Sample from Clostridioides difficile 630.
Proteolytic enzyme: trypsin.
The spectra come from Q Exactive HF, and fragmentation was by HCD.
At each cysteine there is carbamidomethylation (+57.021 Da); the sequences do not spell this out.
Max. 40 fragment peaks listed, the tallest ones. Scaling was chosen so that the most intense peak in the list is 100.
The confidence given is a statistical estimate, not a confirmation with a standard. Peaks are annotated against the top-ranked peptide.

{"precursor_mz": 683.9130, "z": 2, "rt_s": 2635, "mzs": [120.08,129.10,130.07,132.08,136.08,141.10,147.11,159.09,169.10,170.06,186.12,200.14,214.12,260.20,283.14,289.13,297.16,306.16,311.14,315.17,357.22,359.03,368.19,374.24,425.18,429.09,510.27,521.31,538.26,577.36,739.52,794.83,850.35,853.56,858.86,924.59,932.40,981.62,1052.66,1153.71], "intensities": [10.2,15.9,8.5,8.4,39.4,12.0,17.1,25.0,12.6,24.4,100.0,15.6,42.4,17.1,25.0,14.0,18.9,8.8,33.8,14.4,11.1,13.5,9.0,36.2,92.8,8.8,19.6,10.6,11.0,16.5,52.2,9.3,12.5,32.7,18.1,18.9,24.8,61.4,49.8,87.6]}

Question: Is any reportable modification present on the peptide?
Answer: None to report.

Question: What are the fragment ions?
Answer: y1 +K = 147.11; y6 = 739.52; y7 +N = 853.56; y9 +GA = 981.62; y10 +A = 1052.66; y11 +T = 1153.71; y11++ = 577.36; b2 +NV = 214.12; b3 +T = 315.17; y1-H2O = 129.10; b3-H2O = 297.16; b4-H2O = 368.19; a2 = 186.12

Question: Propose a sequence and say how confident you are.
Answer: NVTAGANPILLRK 99%